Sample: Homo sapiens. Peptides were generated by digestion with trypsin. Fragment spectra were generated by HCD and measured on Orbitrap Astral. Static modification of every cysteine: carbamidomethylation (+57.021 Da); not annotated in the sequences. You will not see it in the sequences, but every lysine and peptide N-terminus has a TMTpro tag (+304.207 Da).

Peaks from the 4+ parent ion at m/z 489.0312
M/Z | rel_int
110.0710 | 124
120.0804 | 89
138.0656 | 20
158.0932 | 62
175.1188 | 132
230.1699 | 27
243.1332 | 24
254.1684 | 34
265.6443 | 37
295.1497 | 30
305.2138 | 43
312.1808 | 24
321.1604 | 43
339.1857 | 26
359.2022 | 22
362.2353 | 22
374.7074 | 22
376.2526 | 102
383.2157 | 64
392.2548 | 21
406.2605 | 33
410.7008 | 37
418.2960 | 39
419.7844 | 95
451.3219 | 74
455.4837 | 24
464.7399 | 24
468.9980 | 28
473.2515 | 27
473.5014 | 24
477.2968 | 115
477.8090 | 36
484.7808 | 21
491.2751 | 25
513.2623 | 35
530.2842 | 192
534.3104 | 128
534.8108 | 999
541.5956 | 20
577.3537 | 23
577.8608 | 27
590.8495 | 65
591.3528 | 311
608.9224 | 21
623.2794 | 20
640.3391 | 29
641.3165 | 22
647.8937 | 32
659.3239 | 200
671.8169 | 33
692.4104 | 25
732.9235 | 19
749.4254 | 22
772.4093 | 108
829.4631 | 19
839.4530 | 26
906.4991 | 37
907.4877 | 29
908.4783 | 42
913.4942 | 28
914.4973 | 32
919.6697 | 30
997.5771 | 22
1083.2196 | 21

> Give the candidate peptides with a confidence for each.
* TKDDIIEFAHR [almost certain, 99%]

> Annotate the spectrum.
mz,ion
175.1188,y1+
312.1808,y2+
383.2157,y3+
530.2842,y4+
265.6443,y4++
659.3239,y5+
772.4093,y6+
406.2605,b1+
419.7844,b2++
477.2968,b3++
534.8108,b4++
591.3528,b5++
647.8937,b6++
158.0932,y1-NH3+
295.1497,y2-NH3+
641.3165,y5-H2O+
321.1604,y5-H2O++
243.1332,int IE
110.0710,imm. H
120.0804,imm. F
305.2138,whole tag